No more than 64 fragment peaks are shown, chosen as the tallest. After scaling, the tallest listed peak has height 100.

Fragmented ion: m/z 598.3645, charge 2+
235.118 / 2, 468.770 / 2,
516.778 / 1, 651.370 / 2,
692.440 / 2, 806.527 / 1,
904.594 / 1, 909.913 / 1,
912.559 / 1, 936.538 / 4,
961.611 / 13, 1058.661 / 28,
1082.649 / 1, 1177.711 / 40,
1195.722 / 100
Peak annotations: 692.440 (y5); 904.594 (y7 +VI); 961.611 (y8 +G); 1058.661 (y9 +P); 235.118 (b2 +HP); 651.370 (b6); 936.538 (b8 +K(hib)A); 468.770 (b8^2); 1195.722 (p)
Possible identities:
  HPGVIFK(hib)ALK [probable, 90%]
Formula: C58H94N14O13; Precursor error: +1.6 ppm; Matched intensity: 77%; Precursor neutral mass: 1194.714 Da; Residues whose order the peaks leave open: V4-I5, K7-A8, L9-K10

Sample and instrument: Derived from Mus musculus. Sample conditions: material: kidney. The proteins underwent trypsin digestion. Data were collected on timsTOF Pro. Multiply charged fragments may be listed at their singly charged m/z, since the data were charge-deconvoluted.